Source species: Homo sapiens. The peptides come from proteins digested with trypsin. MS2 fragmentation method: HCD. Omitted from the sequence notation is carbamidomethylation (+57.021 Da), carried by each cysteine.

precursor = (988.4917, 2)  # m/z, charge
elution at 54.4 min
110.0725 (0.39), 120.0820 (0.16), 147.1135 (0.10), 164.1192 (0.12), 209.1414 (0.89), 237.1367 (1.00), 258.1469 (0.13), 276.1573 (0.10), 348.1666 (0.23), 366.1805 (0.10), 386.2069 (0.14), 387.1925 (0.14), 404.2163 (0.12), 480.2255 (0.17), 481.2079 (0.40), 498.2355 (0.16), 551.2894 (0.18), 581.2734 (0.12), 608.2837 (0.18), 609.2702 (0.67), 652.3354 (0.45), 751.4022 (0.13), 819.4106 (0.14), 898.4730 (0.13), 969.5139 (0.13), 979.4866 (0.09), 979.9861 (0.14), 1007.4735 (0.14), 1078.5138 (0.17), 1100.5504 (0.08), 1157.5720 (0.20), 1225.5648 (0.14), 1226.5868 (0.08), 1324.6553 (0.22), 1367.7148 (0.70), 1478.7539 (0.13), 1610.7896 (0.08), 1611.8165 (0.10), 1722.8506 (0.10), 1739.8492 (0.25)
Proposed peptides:
  HVQ[Deamidated]DQPLGMAFVTFQEK | confident, 99%
Mods: deamidation on Q3
Molecular formula: C89H134N22O27S
Explained intensity: 91%
Backbone bonds with an ion: 14 of 16
Protein match: Mechanosensitive cation channel TMEM63A (TMEM63A, O94886)
Stretches of unproven order: H1-V2, P6-L7
Ions assigned: 237.1367 (b2), 209.1414 (a2), 1367.7148 (y12), 609.2702 (b5), 652.3354 (y5), 481.2079 (b4), 110.0725 (immonium H), 1739.8492 (y15), 348.1666 (b3-18), 1324.6553 (b12), 1157.5720 (y10), 551.2894 (y4), 1078.5138 (b10), 120.0820 (immonium F), 1225.5648 (b11), 979.9861 (parent-17^2), 386.2069 (y3-18), 1007.4735 (b9), 387.1925 (y3-17), 819.4106 (b7), 751.4022 (y6), 1478.7539 (y13-17), 969.5139 (y8), 898.4730 (y7), 258.1469 (y2-18), 404.2163 (y3), 581.2734 (a5), 366.1805 (b3), 276.1573 (y2), 1722.8506 (y15-17), 147.1135 (y1), 979.4866 (parent-18^2), 1100.5504 (y9), 1610.7896 (y14)